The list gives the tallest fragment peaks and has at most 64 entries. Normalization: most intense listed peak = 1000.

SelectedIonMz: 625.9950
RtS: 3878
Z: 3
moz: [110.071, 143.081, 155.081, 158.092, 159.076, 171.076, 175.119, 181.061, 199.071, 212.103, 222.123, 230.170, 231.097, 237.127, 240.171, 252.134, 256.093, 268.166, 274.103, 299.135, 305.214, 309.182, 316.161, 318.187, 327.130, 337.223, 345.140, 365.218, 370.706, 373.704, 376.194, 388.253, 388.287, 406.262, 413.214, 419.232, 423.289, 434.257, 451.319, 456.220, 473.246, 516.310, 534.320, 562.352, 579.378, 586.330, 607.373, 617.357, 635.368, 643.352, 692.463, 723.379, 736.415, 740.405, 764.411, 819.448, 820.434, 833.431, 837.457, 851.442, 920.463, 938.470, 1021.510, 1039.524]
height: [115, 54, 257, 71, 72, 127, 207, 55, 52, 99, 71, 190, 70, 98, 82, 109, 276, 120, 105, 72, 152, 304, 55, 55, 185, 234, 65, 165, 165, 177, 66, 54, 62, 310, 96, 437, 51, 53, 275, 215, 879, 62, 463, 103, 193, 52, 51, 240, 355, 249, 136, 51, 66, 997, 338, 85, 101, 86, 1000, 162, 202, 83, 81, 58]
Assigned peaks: y(1) = 175.12, y(4) = 376.19, y(5) = 473.25, y(5)^2 = 237.13, y(6) = 586.33, y(7) = 643.35, y(8) = 740.41, y(8)^2 = 370.71, y(9) = 837.46, y(9)^2 = 419.23, b(1) = 406.26, b(2) = 534.32, b(3) = 635.37, b(4) = 764.41, b(5) = 851.44, b(6) = 938.47, b(7) = 1039.52, y(1)-17 = 158.09, y(5)-17 = 456.22, y(8)-17 = 723.38, y(9)-18 = 819.45, y(9)-17 = 820.43, b(2)-18 = 516.31, b(3)-18 = 617.36, b(5)-18 = 833.43, b(6)-18 = 920.46, b(7)-18 = 1021.51, a(3) = 607.37, a(4) = 736.42, internal PG = 155.08, internal PGG = 212.10, internal TE = 231.10, internal PPG = 252.13, internal PGI = 268.17, internal PGGS = 299.14, internal PPGI = 365.22, cleaved tag = 305.21
Matches:
- (tmtpro)-TQTESSTPPGIPGGSR (confident)
Error: -1.4 ppm; Matched intensity: 72%; Backbone bonds with an ion: 13 of 15; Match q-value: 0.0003; Order not shown by the fragments: G13-S15

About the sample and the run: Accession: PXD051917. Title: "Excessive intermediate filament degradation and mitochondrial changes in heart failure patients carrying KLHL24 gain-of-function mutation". The sample analysed here came from Homo sapiens. Proteins were subjected to digestion with trypsin. The instrument was Orbitrap Exploris 480, and the fragmentation method was HCD.